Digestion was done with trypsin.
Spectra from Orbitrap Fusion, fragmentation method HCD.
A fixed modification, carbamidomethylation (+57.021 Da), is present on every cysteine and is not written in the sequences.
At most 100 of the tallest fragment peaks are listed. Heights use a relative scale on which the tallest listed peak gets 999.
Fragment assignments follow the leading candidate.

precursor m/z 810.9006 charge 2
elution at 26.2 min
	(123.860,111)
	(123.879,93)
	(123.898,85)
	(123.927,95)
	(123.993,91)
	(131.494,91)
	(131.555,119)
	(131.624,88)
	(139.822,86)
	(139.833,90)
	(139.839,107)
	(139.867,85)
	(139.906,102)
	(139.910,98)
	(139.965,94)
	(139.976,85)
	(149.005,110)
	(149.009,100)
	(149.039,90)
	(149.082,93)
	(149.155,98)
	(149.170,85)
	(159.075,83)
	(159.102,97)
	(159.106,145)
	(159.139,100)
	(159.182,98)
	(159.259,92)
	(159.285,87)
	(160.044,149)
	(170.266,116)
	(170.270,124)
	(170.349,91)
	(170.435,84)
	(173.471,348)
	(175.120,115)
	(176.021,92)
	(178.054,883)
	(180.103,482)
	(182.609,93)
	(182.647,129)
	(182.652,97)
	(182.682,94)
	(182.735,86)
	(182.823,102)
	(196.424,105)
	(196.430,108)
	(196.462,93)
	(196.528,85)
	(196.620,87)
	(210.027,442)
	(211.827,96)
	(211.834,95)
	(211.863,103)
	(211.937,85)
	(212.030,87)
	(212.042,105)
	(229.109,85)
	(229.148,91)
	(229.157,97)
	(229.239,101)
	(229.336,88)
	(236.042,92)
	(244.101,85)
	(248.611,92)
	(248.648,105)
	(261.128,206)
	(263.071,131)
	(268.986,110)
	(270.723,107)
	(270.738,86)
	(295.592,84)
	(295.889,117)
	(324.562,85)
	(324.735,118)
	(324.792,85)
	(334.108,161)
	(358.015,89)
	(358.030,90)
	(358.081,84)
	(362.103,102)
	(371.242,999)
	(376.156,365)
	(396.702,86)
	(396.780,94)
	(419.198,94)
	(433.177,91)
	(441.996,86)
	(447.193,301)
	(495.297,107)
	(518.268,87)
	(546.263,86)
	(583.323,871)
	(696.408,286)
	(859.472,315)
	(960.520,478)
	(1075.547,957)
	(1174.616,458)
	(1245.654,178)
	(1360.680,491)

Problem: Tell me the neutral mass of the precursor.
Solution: 1619.787 Da, calculated as (m/z − 1.00728) × 2.

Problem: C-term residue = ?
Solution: Arginine (R)

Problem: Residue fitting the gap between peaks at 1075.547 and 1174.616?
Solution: The gap equals 99.069 and corresponds to valine (V), which has a residue mass of 99.068.

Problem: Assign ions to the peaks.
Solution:
y1	175.12
y3	371.24
y5	583.32
y6	696.41
y7	859.47
y8	960.52
y9	1075.55
y10	1174.62
y11	1245.65
y12	1360.68
b2	261.13
b3	376.16
b4	447.19
b5	546.26
a4	419.20
a5	518.27
internal M(ox)DA	334.11
internal M(ox)DAV	433.18

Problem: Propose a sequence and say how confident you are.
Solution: LM(ox)DAVDTYIPDPVR
ID confidence: 99%

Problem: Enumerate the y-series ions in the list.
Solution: y1, y3, y5, y6, y7, y8, y9, y10, y11 and y12.

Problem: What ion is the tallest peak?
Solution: The ion at m/z 371.242 is y3, corresponding to the last 3 residues (PVR), charge 1+.